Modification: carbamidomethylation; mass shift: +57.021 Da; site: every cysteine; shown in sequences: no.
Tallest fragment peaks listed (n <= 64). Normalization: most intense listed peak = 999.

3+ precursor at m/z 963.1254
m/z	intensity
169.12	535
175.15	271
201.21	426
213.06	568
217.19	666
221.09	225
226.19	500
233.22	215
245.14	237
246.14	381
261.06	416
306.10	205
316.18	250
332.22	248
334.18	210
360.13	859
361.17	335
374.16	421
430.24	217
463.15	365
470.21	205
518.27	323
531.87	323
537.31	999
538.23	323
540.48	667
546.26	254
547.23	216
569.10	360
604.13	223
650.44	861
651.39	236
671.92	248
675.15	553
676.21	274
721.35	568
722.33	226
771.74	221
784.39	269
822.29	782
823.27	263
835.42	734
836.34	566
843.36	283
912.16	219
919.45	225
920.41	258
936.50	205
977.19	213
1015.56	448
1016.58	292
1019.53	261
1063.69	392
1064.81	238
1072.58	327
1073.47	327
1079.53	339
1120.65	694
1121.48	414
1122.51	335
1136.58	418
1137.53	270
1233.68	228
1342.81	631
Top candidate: LMPDFWEFPTVSMGLGPM[Oxidation]NAIYQAR (55%); else LMPDFWEFPTVSM[Oxidation]GLGPMNAIYQAR (40%)
The doubt is over which residue is modified.
Taxon: Mycolicibacterium smegmatis
Marked peaks (best match): y1 = 175.15 | y2 = 246.14 | y3 = 374.16 | y4 = 537.31 | y5 = 650.44 | y6 = 721.35 | y7 = 835.42 | y9 = 1079.53 | y9^2 = 540.48 | y10 = 1136.58 | b2 = 245.14 | b5 = 604.13 | b7 = 919.45 | a2 = 217.19 | y4 iso1 = 538.23 | y5 iso1 = 651.39 | y6 iso1 = 722.33 | y10 iso1 = 1137.53

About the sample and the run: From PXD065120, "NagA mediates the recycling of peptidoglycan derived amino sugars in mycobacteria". The sample was prepared from Mycolicibacterium smegmatis. Cells grown in 7H9 to OD600 0.8, lysed by lysozyme, bead-beating and sonication; proteins run briefly on SDS-PAGE, in-gel trypsin digestion; nanoLC on Orbitrap Fusion, HCD, label-free. Sample details: material: whole cells; medium: Middlebrook 7H9; time: mid-exponential phase (OD600 0.8); genotype: nagA deletion mutant. Protein digestion was performed with trypsin. The instrument in this experiment was Orbitrap Fusion. Fragments were measured at unit resolution, so match them within 0.5 m/z.